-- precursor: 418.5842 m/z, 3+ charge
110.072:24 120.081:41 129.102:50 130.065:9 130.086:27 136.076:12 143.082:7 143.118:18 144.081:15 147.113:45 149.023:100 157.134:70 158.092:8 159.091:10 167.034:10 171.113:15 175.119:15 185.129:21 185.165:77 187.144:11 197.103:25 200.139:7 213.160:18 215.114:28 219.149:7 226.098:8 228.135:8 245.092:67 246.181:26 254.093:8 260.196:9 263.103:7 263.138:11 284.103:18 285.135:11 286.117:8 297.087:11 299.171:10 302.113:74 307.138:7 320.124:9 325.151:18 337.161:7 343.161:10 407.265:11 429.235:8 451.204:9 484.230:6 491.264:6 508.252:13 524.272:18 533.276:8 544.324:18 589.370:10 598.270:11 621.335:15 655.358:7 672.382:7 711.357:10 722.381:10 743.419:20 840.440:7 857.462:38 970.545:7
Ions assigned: a2 at 185.17 | y1-H2O at 129.10 | y1 at 147.11 | Imm-F at 120.08 | y7 at 857.46 | y1-NH3 at 130.09 | Imm-H at 110.07 | y6 at 743.42 | y4 at 544.32 | b2 at 213.16 | y3 at 407.27 | int ALN at 299.17 | int NAQH at 451.20 | y2 at 260.20 | y7++ at 429.24 | y7-NH3 at 840.44 | y5-NH3 at 655.36 | int AQH at 337.16 | y5 at 672.38 | y8 at 970.55 | int AQHF at 484.23
Ranking:
1. IVALNAQHFLK 99%
Modifications: none
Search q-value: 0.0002
Source protein: rRNA 2'-O-methyltransferase fibrillarin (Fib, Q9W1V3)
Location: 270-280
Neutral mass: 1252.731 Da
Order not fixed by the main ion series: I1-V2

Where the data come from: The sample comes from Drosophila melanogaster. Digestion protease: trypsin. The spectra come from Q Exactive, and fragmentation was by HCD.